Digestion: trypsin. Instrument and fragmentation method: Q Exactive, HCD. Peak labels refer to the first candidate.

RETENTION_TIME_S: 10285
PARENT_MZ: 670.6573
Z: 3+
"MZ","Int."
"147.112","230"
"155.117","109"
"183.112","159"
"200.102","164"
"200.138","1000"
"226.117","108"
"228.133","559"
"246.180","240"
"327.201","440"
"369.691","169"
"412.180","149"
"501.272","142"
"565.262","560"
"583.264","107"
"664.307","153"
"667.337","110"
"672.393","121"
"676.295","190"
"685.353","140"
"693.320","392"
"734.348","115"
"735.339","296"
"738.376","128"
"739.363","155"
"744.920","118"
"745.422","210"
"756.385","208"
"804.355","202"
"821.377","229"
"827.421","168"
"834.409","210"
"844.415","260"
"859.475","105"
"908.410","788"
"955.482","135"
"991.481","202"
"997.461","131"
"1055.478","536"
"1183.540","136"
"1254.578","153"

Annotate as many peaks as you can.
147.112 y1+ | 246.180 y2+ | 565.262 y5+ | 693.320 y6+ | 821.377 y7+ | 908.410 y8+ | 1055.478 y9+ | 1183.540 y10+ | 1254.578 y11+ | 228.133 b2+ | 327.201 b3+ | 685.353 b6+ | 756.385 b7+ | 827.421 b8+ | 955.482 b9+ | 676.295 y6-NH3+ | 804.355 y7-NH3+ | 844.415 y8-CH4SO+ | 991.481 y9-CH4SO+ | 583.264 y10-H2O++ | 667.337 b6-H2O+ | 738.376 b7-H2O+ | 739.363 b7-NH3+ | 200.138 a2+ | 200.102 internal AQ

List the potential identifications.
NLVEQTAAQFSQQGM(ox)DVK [0.99]

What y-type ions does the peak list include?
y1, y2, y5, y6, y7, y8, y9, y10 and y11.